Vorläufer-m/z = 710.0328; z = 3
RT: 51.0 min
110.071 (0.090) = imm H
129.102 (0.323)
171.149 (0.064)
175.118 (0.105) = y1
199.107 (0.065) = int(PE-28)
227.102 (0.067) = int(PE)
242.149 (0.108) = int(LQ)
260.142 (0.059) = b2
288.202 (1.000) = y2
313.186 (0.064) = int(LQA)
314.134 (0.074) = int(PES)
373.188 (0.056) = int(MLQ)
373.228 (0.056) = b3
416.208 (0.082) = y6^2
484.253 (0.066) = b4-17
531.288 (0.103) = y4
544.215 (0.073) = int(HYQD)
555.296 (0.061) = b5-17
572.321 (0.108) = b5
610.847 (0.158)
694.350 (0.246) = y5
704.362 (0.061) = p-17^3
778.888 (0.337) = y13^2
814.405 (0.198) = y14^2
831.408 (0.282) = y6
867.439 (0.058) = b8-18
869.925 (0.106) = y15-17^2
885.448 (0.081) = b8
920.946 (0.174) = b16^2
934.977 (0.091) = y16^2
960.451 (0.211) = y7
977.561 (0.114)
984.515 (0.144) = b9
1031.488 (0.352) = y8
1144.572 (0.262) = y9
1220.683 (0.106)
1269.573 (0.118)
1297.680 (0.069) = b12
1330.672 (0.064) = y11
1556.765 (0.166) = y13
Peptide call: KMLQAPESVLAEHYQDLR (prob. 99%)
Theoretical neutral mass: 2127.0783 Da
Share of listed intensity explained: 85%
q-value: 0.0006
Organism: Homo sapiens
Neutral mass: 2127.077 Da
Cleavage: one end was not made by the enzyme
Residues the ladder does not order: K1-M2, P6-E7, Q15-D16

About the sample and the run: The material is from Homo sapiens. The sample: strain: HEK293T; material: cells; treatment: bait: NME4. The enzyme used for digestion was trypsin. MS2 spectra: HCD, acquired on Q Exactive HF.